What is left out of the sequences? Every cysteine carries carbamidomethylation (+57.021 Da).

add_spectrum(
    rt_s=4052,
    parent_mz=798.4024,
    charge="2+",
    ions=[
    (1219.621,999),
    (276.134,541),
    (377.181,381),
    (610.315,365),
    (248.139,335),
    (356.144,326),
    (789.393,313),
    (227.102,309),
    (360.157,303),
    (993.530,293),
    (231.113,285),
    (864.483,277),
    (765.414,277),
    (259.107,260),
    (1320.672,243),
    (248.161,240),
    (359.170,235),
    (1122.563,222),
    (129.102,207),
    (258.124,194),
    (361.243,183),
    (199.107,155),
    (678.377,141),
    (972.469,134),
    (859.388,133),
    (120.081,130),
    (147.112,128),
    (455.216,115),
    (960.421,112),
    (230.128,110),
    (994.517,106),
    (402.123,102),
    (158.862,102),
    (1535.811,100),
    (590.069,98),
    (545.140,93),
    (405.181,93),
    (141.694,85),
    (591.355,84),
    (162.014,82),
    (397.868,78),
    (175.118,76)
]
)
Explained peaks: F immonium 120.081, y1-H2O 129.102, y1 147.112, internal-TP 199.107, internal-PE 227.102, a2 248.139, y2 248.161, b2-H2O 258.124, b2-NH3 259.107, b2 276.134, internal-PEE 356.144, b3-H2O 359.170, b3-NH3 360.157, y3 361.243, b3 377.181, internal-VSSM 405.181, internal-PEEV 455.216, y5 591.355, y11++ 610.315, y6 678.377, y7 765.414, prec-H2O++ 789.393, y8 864.483, y9 993.530, y10 1122.563, y11 1219.621, y12 1320.672
Assignment: QFTPEEVSSMVLTK (firm, 99%)
Elemental formula: C70H114N16O24S
Precursor error: -0.6 ppm
Protein: Endoplasmic reticulum chaperone BIP (ASPBRDRAFT_54786, A0A1L9UND1)
Location: 111-124
Species: Aspergillus brasiliensis
Order not fixed by the main ion series: Q1-F2, M10-V11

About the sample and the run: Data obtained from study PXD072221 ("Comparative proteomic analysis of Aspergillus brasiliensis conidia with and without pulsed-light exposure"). Derived from Aspergillus brasiliensis CBS 101740. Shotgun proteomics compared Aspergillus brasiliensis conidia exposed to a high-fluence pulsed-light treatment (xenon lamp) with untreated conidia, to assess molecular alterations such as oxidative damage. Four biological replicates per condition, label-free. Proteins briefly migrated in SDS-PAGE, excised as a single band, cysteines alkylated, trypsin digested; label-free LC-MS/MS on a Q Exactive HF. Recorded for this sample: strain: CBS 101740; material: conidia; treatment: pulsed light; dose: 1.24 J/cm2. Digestion enzyme: trypsin. MS instrument: Q Exactive HF.